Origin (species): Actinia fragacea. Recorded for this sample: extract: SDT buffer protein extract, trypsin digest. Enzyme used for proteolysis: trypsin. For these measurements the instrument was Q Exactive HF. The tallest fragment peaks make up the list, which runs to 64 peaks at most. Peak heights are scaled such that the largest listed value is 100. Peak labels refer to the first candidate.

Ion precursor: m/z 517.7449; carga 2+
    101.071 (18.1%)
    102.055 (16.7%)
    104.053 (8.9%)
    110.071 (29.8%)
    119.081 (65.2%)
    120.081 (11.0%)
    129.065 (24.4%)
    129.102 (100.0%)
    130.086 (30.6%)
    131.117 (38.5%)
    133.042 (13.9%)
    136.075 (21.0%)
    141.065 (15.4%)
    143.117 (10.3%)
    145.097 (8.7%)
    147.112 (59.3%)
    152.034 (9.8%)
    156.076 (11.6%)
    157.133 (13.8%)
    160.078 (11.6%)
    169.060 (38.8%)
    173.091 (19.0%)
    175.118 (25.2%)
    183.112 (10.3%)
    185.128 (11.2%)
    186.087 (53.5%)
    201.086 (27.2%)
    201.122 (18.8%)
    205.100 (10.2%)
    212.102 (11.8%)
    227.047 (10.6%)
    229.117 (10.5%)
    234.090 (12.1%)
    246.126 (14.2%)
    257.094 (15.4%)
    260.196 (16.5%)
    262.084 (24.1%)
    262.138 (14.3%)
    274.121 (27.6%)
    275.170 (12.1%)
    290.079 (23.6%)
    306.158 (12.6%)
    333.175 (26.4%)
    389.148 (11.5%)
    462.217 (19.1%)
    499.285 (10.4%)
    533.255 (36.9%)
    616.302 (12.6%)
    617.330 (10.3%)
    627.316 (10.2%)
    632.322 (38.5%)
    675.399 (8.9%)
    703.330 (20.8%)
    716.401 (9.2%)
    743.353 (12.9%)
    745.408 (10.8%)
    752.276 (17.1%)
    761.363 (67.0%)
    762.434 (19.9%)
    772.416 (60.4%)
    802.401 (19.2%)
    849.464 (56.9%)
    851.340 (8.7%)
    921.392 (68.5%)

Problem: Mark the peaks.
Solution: 147.11 y(1); 262.14 y(2); 333.18 y(3); 462.22 y(4); 533.26 y(5); 632.32 y(6); 761.36 y(7); 921.39 y(8); 274.12 b(2); 129.10 y(1)-H2O; 130.09 y(1)-NH3; 743.35 y(7)-H2O; 246.13 a(2); 389.15 C(cam)EV internal; 102.06 imm(E); 133.04 imm(C(cam))

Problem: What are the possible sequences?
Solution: IC(cam)EVAEADK
Certainty: near certain, 99%

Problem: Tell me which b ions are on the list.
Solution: b2.